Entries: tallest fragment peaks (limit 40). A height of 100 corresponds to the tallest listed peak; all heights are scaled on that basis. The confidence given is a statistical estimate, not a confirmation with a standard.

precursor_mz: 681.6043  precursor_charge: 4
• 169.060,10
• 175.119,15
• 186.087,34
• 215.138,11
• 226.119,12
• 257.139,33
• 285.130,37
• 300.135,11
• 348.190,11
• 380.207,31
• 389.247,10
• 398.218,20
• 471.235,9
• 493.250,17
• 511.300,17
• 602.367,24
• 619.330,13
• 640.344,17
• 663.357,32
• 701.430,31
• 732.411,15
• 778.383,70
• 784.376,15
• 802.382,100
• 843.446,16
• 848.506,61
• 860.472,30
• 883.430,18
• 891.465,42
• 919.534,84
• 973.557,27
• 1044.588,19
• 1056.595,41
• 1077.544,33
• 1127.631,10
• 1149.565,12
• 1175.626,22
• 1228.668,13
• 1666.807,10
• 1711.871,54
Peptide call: not identified
Neutral mass: 2722.388 Da

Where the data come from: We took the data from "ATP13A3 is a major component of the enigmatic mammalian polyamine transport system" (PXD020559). This one is from Cricetulus griseus. The sample: strain: CHO cells; material: cells; extract: membrane fraction. Protease used: trypsin. MS used: Q Exactive HF. Fragment peaks have been charge-reduced to 1+ wherever their charge could be determined.